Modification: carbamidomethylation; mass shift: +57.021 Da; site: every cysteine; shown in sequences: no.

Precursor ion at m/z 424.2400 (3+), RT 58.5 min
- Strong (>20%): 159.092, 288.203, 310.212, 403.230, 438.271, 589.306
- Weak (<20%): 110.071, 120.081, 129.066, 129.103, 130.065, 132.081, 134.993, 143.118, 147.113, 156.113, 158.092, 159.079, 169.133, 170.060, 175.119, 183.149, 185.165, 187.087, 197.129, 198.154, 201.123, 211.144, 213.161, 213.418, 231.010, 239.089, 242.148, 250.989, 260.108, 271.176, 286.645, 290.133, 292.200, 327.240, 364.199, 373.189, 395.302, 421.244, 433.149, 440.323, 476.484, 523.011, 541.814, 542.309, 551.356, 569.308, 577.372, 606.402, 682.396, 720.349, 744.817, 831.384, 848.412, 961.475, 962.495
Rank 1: LPVIQMWDLR
Est. probability: 0.90
Molecular formula: C59H95N15O14S
Monoisotopic mass: 1269.6904 Da
Error: +6.1 ppm
Explained intensity: 81%
Bond coverage: 8 of 9
Residues whose order the peaks leave open: L1-P2
Matched peaks: 158.092 = y(1)-17, 159.092 = imm(W), 169.133 = internal-PV-28, 175.119 = y(1), 183.149 = a(2), 185.165 = internal-VI-28, 197.129 = internal-PV, 211.144 = b(2), 213.161 = internal-VI, 242.148 = internal-IQ, 260.108 = internal-QM, 271.176 = y(2)-17, 286.645 = y(4)-17^2+, 288.203 = y(2), 292.200 = b(3)-18, 310.212 = b(3), 373.189 = internal-IQM, 403.230 = y(3), 438.271 = internal-PVIQ, 551.356 = b(5), 569.308 = internal-PVIQM, 589.306 = y(4), 682.396 = b(6), 720.349 = y(5), 831.384 = y(6)-17, 848.412 = y(6)

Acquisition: The sample derives from Homo sapiens. Digestion protease: trypsin. MS2 fragmentation method: HCD.